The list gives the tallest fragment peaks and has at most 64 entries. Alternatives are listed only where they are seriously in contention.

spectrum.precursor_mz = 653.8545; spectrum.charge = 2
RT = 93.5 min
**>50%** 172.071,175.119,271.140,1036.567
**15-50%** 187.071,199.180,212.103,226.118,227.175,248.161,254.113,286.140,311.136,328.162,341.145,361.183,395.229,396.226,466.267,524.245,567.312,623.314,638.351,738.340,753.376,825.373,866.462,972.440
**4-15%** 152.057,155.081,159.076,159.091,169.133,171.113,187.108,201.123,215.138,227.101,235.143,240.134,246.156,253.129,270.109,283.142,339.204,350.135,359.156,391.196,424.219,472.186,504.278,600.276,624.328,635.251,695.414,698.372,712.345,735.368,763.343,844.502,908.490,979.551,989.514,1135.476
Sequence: NGVGLIDATAFTK (secure, 99%)
Calculated monoisotopic mass: 1305.6929 Da | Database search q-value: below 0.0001 | Protein's organism: Ruegeria pomeroyi | Precursor neutral mass: 1305.694 Da
Peak annotations:
| m/z | ion |
|---|---|
| 172.07 | b2 |
| 1036.57 | y10 |
| 271.14 | b3 |
| 753.38 | y7 |
| 866.46 | y8 |
| 254.11 | b3-NH3 |
| 395.23 | y3 |
| 187.07 | internal DA |
| 638.35 | y6 |
| 248.16 | y2 |
| 311.14 | b4-NH3 |
| 466.27 | y4 |
| 567.31 | y5 |
| 328.16 | b4 |
| 979.55 | y9 |
| 359.16 | internal DATA |
| 159.08 | internal DA-CO |
| 253.13 | b3-H2O |
| 391.20 | internal ATAF |
| 171.11 | internal GL |
| 735.37 | y7-H2O |
| 424.22 | b5-NH3 |
Probable second peptide in the scan: LLKPGGEMYFSDVYADR, 3+, precursor 654.32. Ions: y1 175.12, b2 227.18, y3 361.18, y4 524.25, y5 623.31, b7 695.41, y6 738.34, y7 825.37, y8 972.44, b9 989.51

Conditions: Species listed for the study: Alteromonas macleodii and Ruegeria pomeroyi DSS-3. Recorded for this sample: strain: DSS-3; material: cells; medium: glucose + acetate. The sample was digested using trypsin. Instrument of acquisition: Orbitrap Fusion.